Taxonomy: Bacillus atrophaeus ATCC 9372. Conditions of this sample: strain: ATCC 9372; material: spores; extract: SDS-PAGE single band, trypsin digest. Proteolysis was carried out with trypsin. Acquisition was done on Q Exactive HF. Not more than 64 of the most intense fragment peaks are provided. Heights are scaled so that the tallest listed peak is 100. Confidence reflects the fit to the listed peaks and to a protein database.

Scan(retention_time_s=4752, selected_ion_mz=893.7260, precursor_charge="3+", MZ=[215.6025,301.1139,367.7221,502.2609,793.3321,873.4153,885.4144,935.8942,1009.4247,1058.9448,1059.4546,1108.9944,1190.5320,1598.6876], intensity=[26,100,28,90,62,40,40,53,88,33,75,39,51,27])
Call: NGEYVVFAVDSHEEDDAYHPETR
Confidence in the match: fairly high, 90%
Formula: C116H163N31O43
Source protein: Nicotinamidase (BATR1942_13730, A0ABM5M0I5)
Organism: Bacillus atrophaeus
Order not fixed by the main ion series: N1-E3, Y4-V5, A8-D10, S11-D16, A17-H19, P20-R23
Marked peaks:
b3	301.1139
y4	502.2609
y13++	793.3321
y7	873.4153
y16++	935.8942
y17++	1009.4247
y18++	1058.9448
y18++ 13C	1059.4546